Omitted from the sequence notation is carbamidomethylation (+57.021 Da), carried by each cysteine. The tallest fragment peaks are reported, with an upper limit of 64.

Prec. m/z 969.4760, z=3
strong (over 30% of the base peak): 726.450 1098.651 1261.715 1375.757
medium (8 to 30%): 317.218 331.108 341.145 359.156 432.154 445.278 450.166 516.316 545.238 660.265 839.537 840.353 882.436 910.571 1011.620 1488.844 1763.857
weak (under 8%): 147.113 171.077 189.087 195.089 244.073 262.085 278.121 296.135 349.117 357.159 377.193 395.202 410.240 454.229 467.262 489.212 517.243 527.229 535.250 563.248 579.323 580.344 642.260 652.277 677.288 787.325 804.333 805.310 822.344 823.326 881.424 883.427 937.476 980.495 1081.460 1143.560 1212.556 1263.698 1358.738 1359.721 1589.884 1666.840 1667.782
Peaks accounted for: [(937.476, "y7"), (1763.857, "y14"), (882.436, "y14++"), (195.089, "b2"), (296.135, "b3"), (395.202, "b4"), (579.323, "b6"), (881.424, "b9"), (980.495, "b10"), (1143.560, "b11"), (278.121, "b3-H2O"), (377.193, "b4-H2O")]
Best candidate: GHTVLAGMNVYPPEFENIKEEYNVR, 0.90
Formula: C130H196N34O40S
Error: -0.2 ppm
Bonds covered: 8 of 24
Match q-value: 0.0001
Precursor neutral mass: 2905.406 Da
Residues the ladder does not order: G1-H2, L5-A6, G7-N9, P12-I18, K19-R25
Further peaks fit a co-eluting peptide: STCTINYSTALPLAQGIK/2 at m/z 969.51, with y1 147.113, b2 189.087, y3 317.218, b3 349.117, y4 445.278, b4 450.166, y5 516.316, b5 563.248, b6 677.288, y7 726.450, y8 839.537, b7 840.353, y9 910.571, y10 1011.620, y11 1098.651, b11 1212.556, y12 1261.715, y13 1375.757, y14 1488.844, y15 1589.884

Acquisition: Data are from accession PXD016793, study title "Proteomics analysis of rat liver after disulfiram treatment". Sample: Rattus norvegicus. Experimental condition: strain: Sprague-Dawley; material: liver; treatment: disulfiram; dose: 100 mg/kg body weight; medium: standard diet; time: 12 weeks. Digestion of the proteins employed trypsin. For these measurements the instrument was Q Exactive and fragmentation was done by HCD.